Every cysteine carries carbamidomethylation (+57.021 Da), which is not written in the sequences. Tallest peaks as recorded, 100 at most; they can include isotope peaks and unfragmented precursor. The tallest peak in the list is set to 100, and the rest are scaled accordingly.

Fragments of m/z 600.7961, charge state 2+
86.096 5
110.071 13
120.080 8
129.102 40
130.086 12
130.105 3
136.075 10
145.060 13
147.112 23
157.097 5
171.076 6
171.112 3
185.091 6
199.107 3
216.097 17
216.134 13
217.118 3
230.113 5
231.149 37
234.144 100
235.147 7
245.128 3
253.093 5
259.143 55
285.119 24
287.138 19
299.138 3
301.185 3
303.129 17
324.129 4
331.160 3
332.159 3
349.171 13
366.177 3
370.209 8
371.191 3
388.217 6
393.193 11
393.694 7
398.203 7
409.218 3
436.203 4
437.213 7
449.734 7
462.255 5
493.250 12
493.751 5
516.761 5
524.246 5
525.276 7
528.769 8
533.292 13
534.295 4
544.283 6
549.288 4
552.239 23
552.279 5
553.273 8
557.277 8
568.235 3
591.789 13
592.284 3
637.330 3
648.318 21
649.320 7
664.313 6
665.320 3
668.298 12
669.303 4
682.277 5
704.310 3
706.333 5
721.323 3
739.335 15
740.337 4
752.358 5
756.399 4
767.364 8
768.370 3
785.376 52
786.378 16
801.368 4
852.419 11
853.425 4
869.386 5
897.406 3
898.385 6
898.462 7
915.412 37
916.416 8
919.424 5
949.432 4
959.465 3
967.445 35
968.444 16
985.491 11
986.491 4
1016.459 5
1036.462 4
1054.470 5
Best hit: SGASIHDAIDSK (secure, 99%)
Mods: none; Chemical formula: C49H81N15O20; Error: -0.5 ppm; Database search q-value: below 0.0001; Source protein: Na(+)-translocating NADH-quinone reductase subunit B (nqrB, A0A2M8TRG6); Location: 43-54; Species: Prevotella intermedia; Precursor neutral mass: 1199.578 Da
Ions assigned: 147.112 [y1], 234.144 [y2], 349.171 [y3], 462.255 [y4], 533.292 [y5], 648.318 [y6], 785.376 [y7], 393.193 [y7^2], 898.462 [y8], 449.734 [y8^2], 985.491 [y9], 493.250 [y9^2], 528.769 [y10^2], 557.277 [y11^2], 145.060 [b2], 216.097 [b3], 303.129 [b4], 553.273 [b6], 668.298 [b7], 739.335 [b8], 852.419 [b9], 967.445 [b10], 1054.470 [b11], 129.102 [y1-H2O], 130.086 [y1-NH3], 216.134 [y2-H2O], 217.118 [y2-NH3], 331.160 [y3-H2O], 767.364 [y7-H2O], 285.119 [b4-H2O], 398.203 [b5-H2O], 721.323 [b8-H2O], 949.432 [b10-H2O], 1036.462 [b11-H2O], 525.276 [a6], 591.789 [prec-H2O^2], 592.284 [prec-NH3^2], 253.093 [int(HD)], 324.129 [int(HDA)], 366.177 [int(IHD)], 409.218 [int(ASIH)], 437.213 [int(IHDA)], 86.096 [Imm-L/I], 110.071 [Imm-H], 130.105 [y1-H2O M+1], 235.147 [y2 M+1], 393.694 [y7^2 M+1], 493.751 [y9^2 M+1], 534.295 [y5 M+1], 649.320 [y6 M+1], 669.303 [b7 M+1], 740.337 [b8 M+1], 768.370 [y7-H2O M+1], 786.378 [y7 M+1], 853.425 [b9 M+1], 968.444 [b10 M+1], 986.491 [y9 M+1]

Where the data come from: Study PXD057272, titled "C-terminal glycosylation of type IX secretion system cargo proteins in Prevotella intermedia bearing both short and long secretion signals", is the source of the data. The biological source of the sample is Prevotella intermedia ATCC 25611 = DSM 20706. Recorded for this sample: strain: ATCC 25611; medium: brain-heart infusion and tryptic soy broth with hemin, vitamin K and cysteine; time: 24 h growth. Protease used: trypsin. What were the spectra measured on? Orbitrap Fusion Lumos.